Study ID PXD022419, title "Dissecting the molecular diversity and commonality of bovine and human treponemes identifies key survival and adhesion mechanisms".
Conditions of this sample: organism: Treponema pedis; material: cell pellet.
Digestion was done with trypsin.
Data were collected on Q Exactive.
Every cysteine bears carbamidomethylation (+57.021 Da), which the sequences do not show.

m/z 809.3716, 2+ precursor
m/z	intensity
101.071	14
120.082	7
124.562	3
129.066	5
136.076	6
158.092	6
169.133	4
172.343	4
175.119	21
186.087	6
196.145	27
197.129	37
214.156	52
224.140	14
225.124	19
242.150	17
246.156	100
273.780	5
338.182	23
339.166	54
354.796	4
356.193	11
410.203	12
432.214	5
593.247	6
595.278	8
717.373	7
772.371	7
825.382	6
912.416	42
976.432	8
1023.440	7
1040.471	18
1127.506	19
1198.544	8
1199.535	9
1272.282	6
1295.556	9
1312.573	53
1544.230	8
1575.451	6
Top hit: QLNASQSFM(+15.99)YADAR
How sure: 0.99
Alternative assignments: none found
Calculated monoisotopic mass: 1616.7253 Da; Bond coverage: 7 of 13; Observed mass: 1616.729 Da; Order not shown by the fragments: Q1-L2, A4-Q6, S7-M9, A11-D12
Interpreted peaks: 175.119 [y(1) +R], 246.156 [y(2) +A], 432.214 [y(4) +AD], 595.278 [y(5) +Y], 976.432 [y(8) +SFM(+15.99)], 242.150 [b(2) +QL], 356.193 [b(3) +N], 1023.440 [b(9)], 158.092 [y(1)-17], 912.416 [y(8)-64], 1127.506 [y(10)-64], 1198.544 [y(11)-64], 224.140 [b(2)-18], 225.124 [b(2)-17], 338.182 [b(3)-18], 339.166 [b(3)-17], 410.203 [b(4)-17], 101.071 [a(1)], 214.156 [a(2)], 186.087 [int(NA)], 120.082 [F immonium], 136.076 [Y immonium]